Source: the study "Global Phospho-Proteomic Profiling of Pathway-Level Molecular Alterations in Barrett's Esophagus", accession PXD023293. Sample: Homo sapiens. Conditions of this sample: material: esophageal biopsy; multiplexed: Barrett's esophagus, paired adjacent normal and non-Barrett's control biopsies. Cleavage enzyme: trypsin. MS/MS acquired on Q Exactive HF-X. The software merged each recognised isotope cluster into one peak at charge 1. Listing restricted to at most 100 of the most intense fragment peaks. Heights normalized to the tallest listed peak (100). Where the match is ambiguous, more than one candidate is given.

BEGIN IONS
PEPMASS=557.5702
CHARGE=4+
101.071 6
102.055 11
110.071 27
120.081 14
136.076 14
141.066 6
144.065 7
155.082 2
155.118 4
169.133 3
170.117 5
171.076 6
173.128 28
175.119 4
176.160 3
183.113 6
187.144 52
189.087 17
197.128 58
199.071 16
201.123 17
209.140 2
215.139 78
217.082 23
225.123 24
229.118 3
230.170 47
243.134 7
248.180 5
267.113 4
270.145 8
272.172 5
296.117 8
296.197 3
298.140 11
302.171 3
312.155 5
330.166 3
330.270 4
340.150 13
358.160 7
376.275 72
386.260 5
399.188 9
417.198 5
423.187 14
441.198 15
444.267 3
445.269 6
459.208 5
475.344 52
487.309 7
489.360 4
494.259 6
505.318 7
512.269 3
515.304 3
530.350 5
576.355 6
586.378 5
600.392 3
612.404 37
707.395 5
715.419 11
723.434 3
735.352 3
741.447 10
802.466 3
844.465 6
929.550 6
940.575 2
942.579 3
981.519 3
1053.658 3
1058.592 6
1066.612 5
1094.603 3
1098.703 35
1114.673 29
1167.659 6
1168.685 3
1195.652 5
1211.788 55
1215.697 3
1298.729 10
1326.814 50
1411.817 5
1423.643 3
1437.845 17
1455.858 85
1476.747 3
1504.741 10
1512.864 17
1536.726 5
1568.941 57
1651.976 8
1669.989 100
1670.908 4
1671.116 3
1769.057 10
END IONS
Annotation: 376.275 y1, 475.344 y2, 612.404 y3, 741.447 y4, 1098.703 y5, 1211.788 y6, 1326.814 y7, 1455.858 y8, 1568.941 y9, 1669.989 y10, 1769.057 y11, 243.134 b2, 358.160 b3, 459.208 b4, 723.434 y4-H2O, 1437.845 y8-H2O, 1651.976 y10-H2O, 225.123 b2-H2O, 340.150 b3-H2O, 441.198 b4-H2O, 102.055 a1, 215.139 a2, 330.166 a3, 173.128 int TV-CO, 183.113 int TV-H2O, 189.087 int DT-CO, 199.071 int DT-H2O, 201.123 int TV, 217.082 int DT, 229.118 int LD, 302.171 int TVT, 417.198 int DTVT, 487.309 int K(+229.16)E, 586.378 int DIK(+229.16), 600.392 int IK(+229.16)E, 715.419 int EDIK(+229.16), 110.071 immonium H, 230.170 tag ion
Peptide candidates: {"ELDTVTLEDIK(+229.16)EHVK(+229.16)": "99%"}
Mods: a TMT 6/10/11-plex tag on K11 and a TMT 6/10/11-plex tag on K15 | Formula: C93[13C]8H169N21[15N]2O32 | Calculated mass: 2226.2513 Da | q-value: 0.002 | From protein: 26S proteasome non-ATPase regulatory subunit 3 (PSMD3, O43242) | Neutral mass: 2226.252 Da